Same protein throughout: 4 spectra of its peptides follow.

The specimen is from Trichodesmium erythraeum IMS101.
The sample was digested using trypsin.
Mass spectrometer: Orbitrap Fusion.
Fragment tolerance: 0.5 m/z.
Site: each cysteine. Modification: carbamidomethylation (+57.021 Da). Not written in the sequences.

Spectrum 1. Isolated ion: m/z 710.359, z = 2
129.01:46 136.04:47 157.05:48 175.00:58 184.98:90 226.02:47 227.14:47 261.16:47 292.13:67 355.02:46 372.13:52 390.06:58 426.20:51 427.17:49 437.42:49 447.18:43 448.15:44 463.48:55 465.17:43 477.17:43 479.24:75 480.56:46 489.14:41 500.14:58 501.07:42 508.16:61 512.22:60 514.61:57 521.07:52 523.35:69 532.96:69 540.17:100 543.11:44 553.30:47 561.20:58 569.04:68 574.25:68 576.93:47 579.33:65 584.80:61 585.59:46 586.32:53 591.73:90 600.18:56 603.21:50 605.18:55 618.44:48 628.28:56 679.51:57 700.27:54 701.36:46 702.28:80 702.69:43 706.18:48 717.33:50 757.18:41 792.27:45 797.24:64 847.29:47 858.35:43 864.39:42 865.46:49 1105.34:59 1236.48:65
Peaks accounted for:
129.01,y_1-H2O
136.04,imm(Y)
157.05,a_2
184.98,b_2
261.16,y_2
390.06,y_3
426.20,b_4
574.25,y_5
618.44,y_10++
702.28,y_6
865.46,y_7
First choice: SPLQEYQAIENK
Assignment confidence: near certain, 99%
Next best: none found

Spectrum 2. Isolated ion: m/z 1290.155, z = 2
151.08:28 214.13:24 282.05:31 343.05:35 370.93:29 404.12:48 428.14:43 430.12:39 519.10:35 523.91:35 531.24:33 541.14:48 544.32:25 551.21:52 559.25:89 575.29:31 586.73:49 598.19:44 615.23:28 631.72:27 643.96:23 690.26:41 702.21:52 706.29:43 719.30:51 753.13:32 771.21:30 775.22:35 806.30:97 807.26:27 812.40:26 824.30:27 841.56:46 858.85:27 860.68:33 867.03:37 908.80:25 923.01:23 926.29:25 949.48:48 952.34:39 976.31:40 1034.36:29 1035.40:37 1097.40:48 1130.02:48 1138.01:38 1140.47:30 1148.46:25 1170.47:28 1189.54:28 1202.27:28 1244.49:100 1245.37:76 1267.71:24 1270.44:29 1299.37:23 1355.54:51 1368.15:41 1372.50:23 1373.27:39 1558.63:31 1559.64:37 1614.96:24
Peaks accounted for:
404.12,y_3
430.12,b_4
519.10,y_4
541.14,b_5-H2O
559.25,b_5
615.23,y_5-NH3
706.29,b_6
719.30,y_6
806.30,y_7
807.26,y_7 isotope
1034.36,y_9
1189.54,b_10-H2O
1244.49,y_11
1245.37,y_11 isotope
1372.50,y_12
1558.63,y_13
1559.64,y_13 isotope
First choice: SITQEFITTWQPLIDSSIDQTR
Assignment confidence: near certain, 99%
Next best: none found

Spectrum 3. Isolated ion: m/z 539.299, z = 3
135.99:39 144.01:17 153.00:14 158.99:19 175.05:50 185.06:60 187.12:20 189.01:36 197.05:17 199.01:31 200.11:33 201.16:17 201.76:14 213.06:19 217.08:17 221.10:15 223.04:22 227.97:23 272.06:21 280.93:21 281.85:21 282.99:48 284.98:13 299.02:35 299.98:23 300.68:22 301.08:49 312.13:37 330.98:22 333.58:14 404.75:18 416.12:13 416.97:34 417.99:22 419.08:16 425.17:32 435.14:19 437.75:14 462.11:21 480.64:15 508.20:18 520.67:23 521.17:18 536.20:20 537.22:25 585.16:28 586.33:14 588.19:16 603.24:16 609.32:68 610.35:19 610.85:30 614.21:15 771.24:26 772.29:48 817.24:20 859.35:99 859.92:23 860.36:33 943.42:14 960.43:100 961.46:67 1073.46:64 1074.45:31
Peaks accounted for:
135.99,imm(Y)
175.05,y_1
189.01,a_2
199.01,b_2-H2O
213.06,y_3++
217.08,b_2
312.13,y_2
330.98,b_3
416.12,a_4
425.17,y_3
480.64,y_8++
537.22,y_9++
609.32,y_5
610.35,y_5 isotope
772.29,y_6
859.35,y_7
943.42,y_8-NH3
960.43,y_8
961.46,y_8 isotope
1073.46,y_9
1074.45,y_9 isotope
First choice: DTNLVITSYALLHR
Assignment confidence: near certain, 99%
Next best: none found

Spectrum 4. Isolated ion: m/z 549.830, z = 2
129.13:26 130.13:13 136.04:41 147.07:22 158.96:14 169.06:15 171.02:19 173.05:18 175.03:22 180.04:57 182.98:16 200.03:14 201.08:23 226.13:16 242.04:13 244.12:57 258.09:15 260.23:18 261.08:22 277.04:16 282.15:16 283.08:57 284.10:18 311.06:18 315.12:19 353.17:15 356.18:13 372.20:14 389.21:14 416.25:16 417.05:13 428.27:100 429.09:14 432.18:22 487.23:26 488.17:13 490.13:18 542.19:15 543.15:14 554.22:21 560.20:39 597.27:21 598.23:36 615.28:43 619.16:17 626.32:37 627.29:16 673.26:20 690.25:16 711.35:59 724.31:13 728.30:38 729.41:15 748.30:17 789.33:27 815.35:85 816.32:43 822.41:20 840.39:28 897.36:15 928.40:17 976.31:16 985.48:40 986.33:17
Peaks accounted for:
129.13,y_1-H2O
147.07,y_1
171.02,b_2
226.13,y_2-H2O
244.12,y_2
284.10,b_3
315.12,y_3
353.17,b_4-H2O
416.25,y_4
487.23,y_5
597.27,y_6-H2O
598.23,y_6-NH3
615.28,y_6
711.35,y_7-NH3
728.30,y_7
729.41,y_7 isotope
815.35,y_8
816.32,y_8 isotope
928.40,y_9
985.48,y_10
986.33,y_10 isotope
First choice: LGLSIQATAPK
Assignment confidence: near certain, 99%
Next best: none found

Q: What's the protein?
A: Protein splicing site (Tery_1543, Q115K1).